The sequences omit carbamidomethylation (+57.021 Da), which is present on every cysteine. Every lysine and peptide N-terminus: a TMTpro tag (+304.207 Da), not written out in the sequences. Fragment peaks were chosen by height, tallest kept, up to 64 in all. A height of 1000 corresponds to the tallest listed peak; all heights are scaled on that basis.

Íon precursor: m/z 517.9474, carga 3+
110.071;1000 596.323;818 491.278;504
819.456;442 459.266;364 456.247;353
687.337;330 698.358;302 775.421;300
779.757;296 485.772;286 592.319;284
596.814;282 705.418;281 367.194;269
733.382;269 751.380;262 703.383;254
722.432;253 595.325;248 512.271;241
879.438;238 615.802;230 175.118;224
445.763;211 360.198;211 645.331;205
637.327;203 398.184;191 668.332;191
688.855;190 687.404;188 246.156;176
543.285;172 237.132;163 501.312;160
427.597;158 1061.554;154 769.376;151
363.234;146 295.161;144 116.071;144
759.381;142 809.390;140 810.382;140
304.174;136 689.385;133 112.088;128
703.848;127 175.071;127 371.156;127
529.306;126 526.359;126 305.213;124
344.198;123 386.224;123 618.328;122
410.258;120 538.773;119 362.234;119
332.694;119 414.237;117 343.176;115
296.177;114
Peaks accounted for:
175.12  y1 +R
246.16  y2 +A
360.20  y3 +N
459.27  y4 +V
596.32  y5 +H
733.38  y6 +H
367.19  y6²⁺
1061.55  y9 +TLN
362.23  b1 +G
491.28  b2 +E
592.32  b3 +T
705.42  b4 +L
819.46  b5 +N
596.81  b8²⁺ +HHV
343.18  y3-NH3
687.40  b4-H2O
538.77  b7-NH3²⁺
645.33  b9-NH3²⁺
512.27  precursor-NH3³⁺
237.13  int. HV
110.07  imm H
305.21  cleaved tag
Interpretation: GETLNHHVNAR
Chance of being right: 0.99
Could also be: none in contention
Elemental formula: C59[13C]7H107N21[15N]2O20; Calculated mass: 1550.8238 Da; Mass error: -2.2 ppm; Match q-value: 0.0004; Source protein: Retinol dehydrogenase 13 (RDH13, Q8NBN7); Protein positions: 84-94; Taxon: Homo sapiens; Residues whose order the peaks leave open: none

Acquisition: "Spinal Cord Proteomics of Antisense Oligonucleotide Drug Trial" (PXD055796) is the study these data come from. The sample was obtained from Homo sapiens. Experimental condition: run type: fraction series; material: spinal cord tissue; extract: high-pH reversed-phase peptide fraction; fraction: 57. Proteins were proteolysed with trypsin. Fragmentation by HCD; spectra measured on Orbitrap Astral.